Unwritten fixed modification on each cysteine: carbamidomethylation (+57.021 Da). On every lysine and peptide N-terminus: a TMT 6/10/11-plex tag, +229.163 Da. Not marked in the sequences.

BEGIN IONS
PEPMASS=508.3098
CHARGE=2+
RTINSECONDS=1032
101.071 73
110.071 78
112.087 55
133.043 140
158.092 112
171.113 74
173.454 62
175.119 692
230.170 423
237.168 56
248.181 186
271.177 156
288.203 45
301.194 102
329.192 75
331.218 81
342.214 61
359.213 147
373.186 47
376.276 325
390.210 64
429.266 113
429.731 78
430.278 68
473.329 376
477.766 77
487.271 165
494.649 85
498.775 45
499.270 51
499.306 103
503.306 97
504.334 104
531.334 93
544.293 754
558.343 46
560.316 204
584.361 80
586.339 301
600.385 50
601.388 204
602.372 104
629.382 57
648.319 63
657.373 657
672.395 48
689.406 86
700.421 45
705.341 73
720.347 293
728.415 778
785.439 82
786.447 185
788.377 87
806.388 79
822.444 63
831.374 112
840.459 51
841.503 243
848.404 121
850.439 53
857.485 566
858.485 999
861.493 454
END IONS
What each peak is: 175.119 y(1) +R | 288.203 y(2) +L | 430.278 y(4) +AA | 600.385 y(6) +AV | 359.213 b(1) +E | 487.271 b(3) +GA | 586.339 b(4) +V | 657.373 b(5) +A | 728.415 b(6) +A | 841.503 b(7) +L | 158.092 y(1)-NH3 | 271.177 y(2)-NH3 | 342.214 y(3)-NH3 | 331.218 a(1) | 558.343 a(4) | 629.382 a(5) | 700.421 a(6) | 499.306 precursor-H2O^2 | 112.087 imm. R-NH3 | 230.170 tag ion
Peptide matches:
#1 EGAVAALR, 99%
Formula: C41[13C]4H79N12[15N]O13 | Error: +2.5 ppm | Bond coverage: 7 of 7 | Protein match: Serine/threonine-protein kinase mTOR (MTOR, P42345) | Location: 207-214 | Protein's organism: Homo sapiens | Neutral mass: 1014.605 Da

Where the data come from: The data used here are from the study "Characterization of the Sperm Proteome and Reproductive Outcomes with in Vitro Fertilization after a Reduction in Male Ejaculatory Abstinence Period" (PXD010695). Organism: Homo sapiens. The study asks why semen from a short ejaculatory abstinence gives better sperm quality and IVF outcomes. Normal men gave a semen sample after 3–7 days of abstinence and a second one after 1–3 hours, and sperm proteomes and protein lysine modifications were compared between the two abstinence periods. Recorded for this sample: material: sperm from semen; clinical group: normal. The protease here was trypsin. Recorded with HCD fragmentation (instrument: Orbitrap Fusion).